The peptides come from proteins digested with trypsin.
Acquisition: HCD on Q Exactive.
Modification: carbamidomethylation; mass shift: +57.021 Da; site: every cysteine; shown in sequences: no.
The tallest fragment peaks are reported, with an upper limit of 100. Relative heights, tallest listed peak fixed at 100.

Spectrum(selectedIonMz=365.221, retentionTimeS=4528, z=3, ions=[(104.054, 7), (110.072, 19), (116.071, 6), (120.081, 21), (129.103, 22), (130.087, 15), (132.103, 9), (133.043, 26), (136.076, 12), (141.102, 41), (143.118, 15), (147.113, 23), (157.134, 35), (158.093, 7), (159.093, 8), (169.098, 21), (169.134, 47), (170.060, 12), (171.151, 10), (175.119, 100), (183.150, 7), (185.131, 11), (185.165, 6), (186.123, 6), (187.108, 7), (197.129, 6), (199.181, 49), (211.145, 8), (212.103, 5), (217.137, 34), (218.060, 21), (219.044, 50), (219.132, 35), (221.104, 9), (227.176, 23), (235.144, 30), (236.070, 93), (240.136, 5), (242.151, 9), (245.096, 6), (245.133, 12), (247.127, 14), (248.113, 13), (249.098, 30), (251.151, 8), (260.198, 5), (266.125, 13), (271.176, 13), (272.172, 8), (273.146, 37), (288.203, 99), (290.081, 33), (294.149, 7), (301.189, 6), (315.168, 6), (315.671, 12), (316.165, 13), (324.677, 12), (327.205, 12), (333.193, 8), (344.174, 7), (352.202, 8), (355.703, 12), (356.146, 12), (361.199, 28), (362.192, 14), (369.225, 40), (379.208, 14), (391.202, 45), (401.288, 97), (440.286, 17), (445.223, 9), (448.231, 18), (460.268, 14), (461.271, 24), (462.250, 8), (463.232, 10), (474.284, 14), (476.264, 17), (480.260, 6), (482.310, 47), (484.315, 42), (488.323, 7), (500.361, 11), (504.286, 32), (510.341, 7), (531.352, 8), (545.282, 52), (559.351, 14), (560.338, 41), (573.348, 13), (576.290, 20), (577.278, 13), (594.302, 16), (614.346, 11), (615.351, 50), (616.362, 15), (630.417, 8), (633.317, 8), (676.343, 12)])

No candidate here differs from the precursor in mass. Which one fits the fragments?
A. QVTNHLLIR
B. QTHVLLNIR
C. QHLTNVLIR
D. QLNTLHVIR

Answer: C
b and y ions matched: 4 for A, 3 for B, 9 for C and 4 for D.

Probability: 0.99
Marked peaks:
imm(H) 110.072
y1-NH3 158.093
y1 175.119
b2-H2O 248.113
b2-NH3 249.098
b2 266.125
y2-NH3 271.176
y2 288.203
internal TNV 315.168
internal NVL 327.205
b3-H2O 361.199
b3 379.208
y3 401.288
internal NVLI 440.286
b8++ 460.268
b4-H2O 462.250
b4-NH3 463.232
b4 480.260
y4 500.361
b5-H2O 576.290
b5-NH3 577.278
b5 594.302
b6-NH3 676.343